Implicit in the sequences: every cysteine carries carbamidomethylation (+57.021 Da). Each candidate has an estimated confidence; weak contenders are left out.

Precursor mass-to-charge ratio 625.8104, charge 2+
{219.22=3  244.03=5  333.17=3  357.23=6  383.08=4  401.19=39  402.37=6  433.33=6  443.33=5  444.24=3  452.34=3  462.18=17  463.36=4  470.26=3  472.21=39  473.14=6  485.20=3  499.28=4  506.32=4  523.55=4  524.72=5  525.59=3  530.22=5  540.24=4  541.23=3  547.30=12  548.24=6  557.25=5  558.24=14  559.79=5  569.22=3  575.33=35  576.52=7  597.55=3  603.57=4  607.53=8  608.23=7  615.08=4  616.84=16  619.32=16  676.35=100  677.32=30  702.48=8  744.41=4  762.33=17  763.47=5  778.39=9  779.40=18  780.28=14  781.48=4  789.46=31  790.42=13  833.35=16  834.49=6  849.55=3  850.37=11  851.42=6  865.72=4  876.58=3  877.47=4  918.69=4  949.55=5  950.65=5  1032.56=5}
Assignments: y(3) +PER at 401.19, y(4) +A at 472.21, y(5) +F at 619.32, y(6) +G at 676.35, y(7) +I at 789.46, y(9) +NE at 1032.56, b(2) +FA at 219.22, b(3) +N at 333.17, b(4) +E at 462.18, b(5) +I at 575.33, b(7) +GF at 779.40, b(8) +A at 850.37, b(5)-H2O at 557.25, b(5)-NH3 at 558.24, b(7)-NH3 at 762.33, b(8)-NH3 at 833.35, a(5) at 547.30, p-H2O++ at 616.84, y(3) 13C at 402.37, b(4) 13C at 463.36, y(4) 13C at 473.14, b(5) 13C at 576.52, y(6) 13C at 677.32, b(7)-NH3 13C at 763.47, y(7) 13C at 790.42, b(8)-NH3 13C at 834.49, b(8) 13C at 851.42
Candidate sequences:
* FANEIGFAPER [99%]
Mods: none
Formula: C57H83N15O17
Calculated monoisotopic mass: 1249.6091 Da
Precursor mass error: -2.3 ppm
Explained intensity: 73%
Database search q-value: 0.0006
Source protein: Type IV major pilin protein PilA (pilA, Q59589)
Taxon: Myxococcus xanthus
Precursor neutral mass: 1249.606 Da
Cleavage: one end was not made by the enzyme
Residues the ladder does not order: F1-A2, P9-R11

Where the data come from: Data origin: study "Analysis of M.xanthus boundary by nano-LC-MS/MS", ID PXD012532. Organism(s): Myxococcus xanthus DK 1622. Sample conditions: strain: DK1622; material: colony cells from interaction zone; medium: CTT agar (1.5%); pairing: wild type with wild type (non-boundary); genotype: wild type. The peptides result from digestion with trypsin. Data were collected with CID fragmentation on LTQ Orbitrap Velos. Expect fragment mass errors of up to 0.5 m/z.